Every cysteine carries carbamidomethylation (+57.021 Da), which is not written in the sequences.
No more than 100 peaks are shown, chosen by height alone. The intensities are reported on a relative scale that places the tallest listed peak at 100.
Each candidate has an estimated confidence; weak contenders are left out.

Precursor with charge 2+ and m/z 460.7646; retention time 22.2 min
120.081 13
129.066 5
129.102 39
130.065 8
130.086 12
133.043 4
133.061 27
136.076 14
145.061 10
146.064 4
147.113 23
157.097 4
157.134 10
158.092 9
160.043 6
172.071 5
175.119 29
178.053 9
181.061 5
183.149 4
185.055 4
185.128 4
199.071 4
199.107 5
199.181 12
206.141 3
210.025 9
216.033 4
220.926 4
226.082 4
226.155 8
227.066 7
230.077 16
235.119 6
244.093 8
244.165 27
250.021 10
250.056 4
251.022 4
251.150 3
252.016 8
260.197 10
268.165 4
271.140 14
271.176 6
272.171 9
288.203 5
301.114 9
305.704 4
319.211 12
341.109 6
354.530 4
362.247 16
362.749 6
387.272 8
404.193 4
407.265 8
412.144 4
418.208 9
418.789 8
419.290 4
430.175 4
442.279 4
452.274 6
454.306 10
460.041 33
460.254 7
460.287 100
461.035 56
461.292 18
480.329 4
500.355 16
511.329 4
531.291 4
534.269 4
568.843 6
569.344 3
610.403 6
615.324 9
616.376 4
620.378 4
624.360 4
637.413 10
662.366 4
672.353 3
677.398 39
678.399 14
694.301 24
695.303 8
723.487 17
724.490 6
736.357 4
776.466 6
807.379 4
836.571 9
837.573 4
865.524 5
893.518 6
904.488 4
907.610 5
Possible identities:
#1 SGVGNVFIK	0.99
PTMs: none
Molecular formula: C42H69N11O12
Theoretical neutral mass: 919.5127 Da
Precursor error: +2.1 ppm
Share of listed intensity explained: 17%
Cleavages seen: 6 of 8
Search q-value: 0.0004
Stretches of unproven order: S1-G2, N5-V6
Peak labels: 147.11 y1 +K, 260.20 y2 +I, 407.27 y3 +F, 620.38 y5 +NV, 677.40 y6 +G, 776.47 y7 +V, 145.06 b2 +SG, 129.10 y1-H2O, 130.09 y1-NH3, 120.08 imm. F, 678.40 y6 13C
Likely interfering peptide: DQDNAIIRPLPK [z=3] - 244.09 b2, 244.17 y2, 610.40 y5, 723.49 y6, 836.57 y7, 907.61 y8

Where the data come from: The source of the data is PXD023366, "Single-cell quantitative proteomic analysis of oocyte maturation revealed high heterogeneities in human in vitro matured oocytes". Sample: Homo sapiens. Single-cell label-free proteomics compared human oocytes at the germinal vesicle (immature) stage with metaphase II oocytes matured in vitro or in vivo, to describe protein changes during maturation and heterogeneity of in vitro matured oocytes. Several oocytes were often taken from the same donor. Conditions of this sample: material: oocyte (single cell); time: germinal vesicle stage; treatment: none (immature). The protein sample was treated with trypsin for digestion. The fragmentation method was HCD, and the measurements were made on Q Exactive HF.